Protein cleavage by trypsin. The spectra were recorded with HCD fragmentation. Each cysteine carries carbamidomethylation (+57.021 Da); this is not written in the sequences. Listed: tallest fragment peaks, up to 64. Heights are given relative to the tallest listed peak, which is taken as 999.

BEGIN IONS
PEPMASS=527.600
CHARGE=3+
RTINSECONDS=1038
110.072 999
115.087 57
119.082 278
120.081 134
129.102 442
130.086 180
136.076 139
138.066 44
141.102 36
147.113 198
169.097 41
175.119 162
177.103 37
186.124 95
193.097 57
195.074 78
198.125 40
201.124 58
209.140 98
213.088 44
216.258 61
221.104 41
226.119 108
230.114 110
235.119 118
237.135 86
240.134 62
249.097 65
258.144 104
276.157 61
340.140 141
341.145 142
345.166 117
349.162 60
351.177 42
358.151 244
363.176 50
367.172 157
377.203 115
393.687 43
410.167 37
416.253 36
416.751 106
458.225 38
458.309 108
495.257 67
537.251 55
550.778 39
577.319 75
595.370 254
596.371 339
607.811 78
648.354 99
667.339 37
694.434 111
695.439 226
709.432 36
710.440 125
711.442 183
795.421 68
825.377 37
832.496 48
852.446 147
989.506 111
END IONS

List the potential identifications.
* TQHPQHGFASLTEK, 99%

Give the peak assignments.
147.113 (y1), 276.157 (y2), 377.203 (y3), 577.319 (y5), 648.354 (y6), 795.421 (y7), 852.446 (y8), 989.506 (y9), 495.257 (y9++), 607.811 (y11++), 230.114 (b2), 367.172 (b3), 393.687 (b7++), 129.102 (y1-H2O), 130.086 (y1-NH3), 258.144 (y2-H2O), 237.135 (y4-NH3++), 550.778 (y10-NH3++), 667.339 (y12-H2O++), 213.088 (b2-NH3), 349.162 (b3-H2O), 537.251 (b10-H2O++), 198.125 (internal PQ-CO), 201.124 (internal SL), 226.119 (internal PQ), 235.119 (internal HP), 363.176 (internal QHP), 110.072 (imm(H)), 120.081 (imm(F))

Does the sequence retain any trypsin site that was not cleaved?
It has none.